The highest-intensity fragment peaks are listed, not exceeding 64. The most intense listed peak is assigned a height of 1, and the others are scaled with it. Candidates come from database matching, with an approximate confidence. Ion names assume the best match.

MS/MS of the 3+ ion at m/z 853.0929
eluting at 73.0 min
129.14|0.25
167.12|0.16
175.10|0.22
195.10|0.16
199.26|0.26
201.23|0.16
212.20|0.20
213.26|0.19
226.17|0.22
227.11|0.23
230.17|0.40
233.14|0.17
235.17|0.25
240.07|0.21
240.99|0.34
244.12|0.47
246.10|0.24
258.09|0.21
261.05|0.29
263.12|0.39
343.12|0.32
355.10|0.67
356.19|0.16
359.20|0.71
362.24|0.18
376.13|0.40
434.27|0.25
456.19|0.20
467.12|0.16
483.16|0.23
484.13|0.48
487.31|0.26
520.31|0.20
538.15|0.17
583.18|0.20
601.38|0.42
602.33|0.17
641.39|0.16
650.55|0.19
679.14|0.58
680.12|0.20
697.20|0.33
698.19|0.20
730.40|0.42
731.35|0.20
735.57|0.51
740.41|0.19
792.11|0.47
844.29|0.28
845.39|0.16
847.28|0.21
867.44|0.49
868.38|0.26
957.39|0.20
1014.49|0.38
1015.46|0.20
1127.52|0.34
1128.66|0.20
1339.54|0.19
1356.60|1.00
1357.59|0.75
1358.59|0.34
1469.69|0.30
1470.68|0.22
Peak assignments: y1 +R (175.10); y3 +PS (359.20); y4 +K (487.31); y5 +N (601.38); y6 +E (730.40); y7 +H (867.44); y8 +F (1014.49); y9 +L (1127.52); y11++ +GD (650.55); y12 +G (1356.60); y12++ (679.14); y13 +L (1469.69); y13++ (735.57); y14++ +L (792.11); b2 +QE (258.09); y11-H2O++ (641.39); b2-H2O (240.07); b3-NH3 (355.10); b4-H2O (483.16); b4-NH3 (484.13); b5-NH3 (583.18); b7-H2O (844.29); b8-H2O (957.39); a2 (230.17); y4++ or y2-H2O (244.12); y7++ or y11+++ (434.27); precursor-H2O+++ (847.28); b3-NH3 isotope (356.19); y5 isotope (602.33); y6 isotope (731.35); b7-H2O isotope (845.39); y7 isotope (868.38); y8 isotope (1015.46); y9 isotope (1128.66); y12 isotope (1357.59); y13 isotope (1470.68)
Best candidate: QENEVDFILLGGDLFHENKPSR
Confidence: 0.99
Alternatives: nothing close
Modifications: none | Calculated monoisotopic mass: 2556.2609 Da | Precursor error: -1.6 ppm | From protein: Double-strand break repair protein MRE11 (MRE11, P49959) | Residues: 48-69 | Peptide ends: one end was not made by the enzyme

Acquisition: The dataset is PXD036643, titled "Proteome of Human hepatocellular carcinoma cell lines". Species of origin: Homo sapiens. Experimental condition: run type: fraction series; strain: HCCLM3; material: cultured cells; health: hepatocellular carcinoma; medium: DMEM with 10% fetal bovine serum; extract: whole-cell lysate tryptic peptides, high-pH reversed-phase fractionated; fraction: 4. Protein digestion was performed with trypsin. Instrument: Q Exactive HF; fragmentation: HCD. Low-resolution MS/MS; allow 0.5 m/z on fragment masses.